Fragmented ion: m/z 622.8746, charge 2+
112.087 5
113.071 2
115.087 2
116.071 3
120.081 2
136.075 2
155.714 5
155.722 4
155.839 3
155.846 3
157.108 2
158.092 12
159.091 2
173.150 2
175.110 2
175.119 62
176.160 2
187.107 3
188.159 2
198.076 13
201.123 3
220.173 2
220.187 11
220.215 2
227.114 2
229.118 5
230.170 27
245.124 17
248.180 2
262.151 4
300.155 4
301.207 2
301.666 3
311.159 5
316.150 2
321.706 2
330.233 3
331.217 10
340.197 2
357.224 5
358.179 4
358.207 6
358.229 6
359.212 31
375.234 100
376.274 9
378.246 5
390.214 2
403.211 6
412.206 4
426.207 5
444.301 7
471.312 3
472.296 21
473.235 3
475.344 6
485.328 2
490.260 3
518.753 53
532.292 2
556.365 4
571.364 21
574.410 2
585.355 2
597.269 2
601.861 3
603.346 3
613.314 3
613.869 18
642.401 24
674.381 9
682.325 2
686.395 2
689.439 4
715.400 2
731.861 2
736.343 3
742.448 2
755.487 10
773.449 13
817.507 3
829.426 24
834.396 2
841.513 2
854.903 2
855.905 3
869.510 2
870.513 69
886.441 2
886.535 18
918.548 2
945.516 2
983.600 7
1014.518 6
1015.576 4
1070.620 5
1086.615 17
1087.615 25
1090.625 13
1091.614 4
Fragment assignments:
  375.234 y3
  870.513 b6
  175.119 y1
  359.212 b1
  230.170 intact tag
  642.401 b4
  472.296 b2
  571.364 b3
  613.869 parent-H2O^2
  886.535 y8
  245.124 y2-NH3
  773.449 y7
  158.092 y1-NH3
  755.487 b5
  331.217 a1
  674.381 y6
  444.301 a2
  983.600 b7
  358.207 y3-NH3
  112.087 Imm-R-NH3
  357.224 y3-H2O
  1070.620 b8
  229.118 int. LD
  300.155 int. ALD
  262.151 y2
  201.123 int. LS
  473.235 y4-NH3
  603.346 y5
  490.260 y4
  157.108 y1-H2O
  869.510 y8-NH3
  316.150 int. DLS
Proposed peptide: (tmt)-EIVALDLSR
ID confidence: 0.99
Not ruled out: -
Calculated mass: 1243.7339 Da
Precursor error: +0.6 ppm
Share of listed intensity explained: 61%
Cleavages seen: 8 of 8
Source protein: Ribosomal silencing factor RsfS (rsfS, A0A6P1ZH61)
Location: 31-39
Observed mass: 1243.735 Da
Order not shown by the fragments: none
Probably co-isolated: (tmt)-AALAWVTER [z=2] - b3 485.328, b4 556.365, b5 742.448, b6 841.513, y8 945.516

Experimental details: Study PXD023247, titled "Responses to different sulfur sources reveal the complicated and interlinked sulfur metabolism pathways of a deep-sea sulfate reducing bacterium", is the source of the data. Organism of origin: Oceanidesulfovibrio marinus. The sample: run type: fraction series; strain: CS1; material: cells. Proteins were digested with trypsin. Tandem mass spectra were obtained on Q Exactive Plus by means of HCD fragmentation.